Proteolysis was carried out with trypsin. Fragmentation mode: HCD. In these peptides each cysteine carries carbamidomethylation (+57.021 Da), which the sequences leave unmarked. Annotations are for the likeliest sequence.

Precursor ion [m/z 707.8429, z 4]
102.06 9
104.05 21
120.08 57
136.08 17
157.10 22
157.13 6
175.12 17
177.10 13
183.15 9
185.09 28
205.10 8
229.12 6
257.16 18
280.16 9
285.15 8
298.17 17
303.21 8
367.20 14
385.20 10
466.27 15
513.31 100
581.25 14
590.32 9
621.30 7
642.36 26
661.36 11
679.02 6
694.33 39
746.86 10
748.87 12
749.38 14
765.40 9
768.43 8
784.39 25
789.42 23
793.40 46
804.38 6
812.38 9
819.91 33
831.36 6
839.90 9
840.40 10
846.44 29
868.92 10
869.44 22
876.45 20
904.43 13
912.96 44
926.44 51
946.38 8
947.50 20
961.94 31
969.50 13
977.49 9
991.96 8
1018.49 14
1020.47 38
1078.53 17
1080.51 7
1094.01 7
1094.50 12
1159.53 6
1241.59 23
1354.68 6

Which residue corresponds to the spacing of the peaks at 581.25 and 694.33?
Observed 113.08, residue mass 113.08, matched to leucine or isoleucine (L/I).

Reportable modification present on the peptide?
Modifications to report: none.

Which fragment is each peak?
102.06  imm E
104.05  imm M
120.08  imm F
136.08  imm Y
175.12  y1
177.10  int(GF-CO)
205.10  int(GF)
229.12  int(LD)
257.16  y4^2
513.31  y4
581.25  b4
642.36  y5
694.33  b5
746.86  b12^2
765.40  a6
789.42  y6
793.40  b6
804.38  y13^2
812.38  b13^2
839.90  y14^2
840.40  y14^2+i
846.44  y7
868.92  b14^2
904.43  y15^2
926.44  b15^2
961.94  y16^2
977.49  y8
991.96  b16^2
1018.49  y17^2
1020.47  b17^2
1094.01  b18^2
1094.50  b18^2+i

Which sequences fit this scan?
RCTYLVLDEADRMLDMGFEPQIR
Estimated confidence: confident
Apparently also in the isolation window: SPISVAAAAIYMASQASAEKR, charge 3, m/z 708.04; its peaks: b2 185.09, b3 298.17, y2 303.21, b4 385.20, y5 590.32, y6 661.36, b9 768.43, y8 876.45, y10 1078.53, y11 1241.59, y12 1354.68